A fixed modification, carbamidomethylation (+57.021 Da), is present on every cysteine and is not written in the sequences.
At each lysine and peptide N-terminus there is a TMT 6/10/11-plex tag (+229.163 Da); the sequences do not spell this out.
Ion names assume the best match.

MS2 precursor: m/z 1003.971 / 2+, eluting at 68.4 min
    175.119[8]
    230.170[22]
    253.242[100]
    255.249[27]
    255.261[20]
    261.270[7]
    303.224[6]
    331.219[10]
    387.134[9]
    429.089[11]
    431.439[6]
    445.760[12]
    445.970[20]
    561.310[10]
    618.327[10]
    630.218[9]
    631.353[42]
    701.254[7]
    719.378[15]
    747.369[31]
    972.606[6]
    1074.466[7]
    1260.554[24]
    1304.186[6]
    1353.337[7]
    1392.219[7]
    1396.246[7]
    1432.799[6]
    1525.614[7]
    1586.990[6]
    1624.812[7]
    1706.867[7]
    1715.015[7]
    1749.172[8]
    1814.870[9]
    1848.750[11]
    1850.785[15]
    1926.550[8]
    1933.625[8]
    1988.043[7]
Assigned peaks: 175.119 = y1; 230.170 = cleaved tag; 303.224 = a1; 331.219 = b1; 387.134 = int EPC; 561.310 = b3; 618.327 = b4; 630.218 = int PCEQD; 631.353 = y6; 701.254 = int PCEQDA; 719.378 = a5; 747.369 = b5; 1260.554 = y11
Rank 1: TTEGEPCEQDALQSGR, probability 90%
Modified residues: only the fixed ones
Molecular formula: C77[13C]4H132N23[15N]O33S
Monoisotopic mass: 2005.9214 Da
Explained intensity: 37%
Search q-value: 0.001
Source protein: Fructose-1,6-bisphosphatase 1 (A0A3Q2C6C7)
Protein's organism: Cyprinodon variegatus
Stretches of unproven order: T2-E3, P6-D10, A11-G15

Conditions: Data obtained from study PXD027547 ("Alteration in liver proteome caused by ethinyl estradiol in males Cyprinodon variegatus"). The sample analysed here came from Cyprinodon variegatus. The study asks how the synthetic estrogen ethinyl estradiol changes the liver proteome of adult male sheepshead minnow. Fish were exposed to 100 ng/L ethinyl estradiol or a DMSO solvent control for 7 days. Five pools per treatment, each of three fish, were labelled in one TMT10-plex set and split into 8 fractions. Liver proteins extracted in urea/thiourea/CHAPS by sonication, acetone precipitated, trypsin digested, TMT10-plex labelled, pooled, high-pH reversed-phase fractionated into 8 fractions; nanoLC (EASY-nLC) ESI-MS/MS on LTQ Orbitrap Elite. Protein digestion was performed with trypsin. Instrument: LTQ Orbitrap Elite.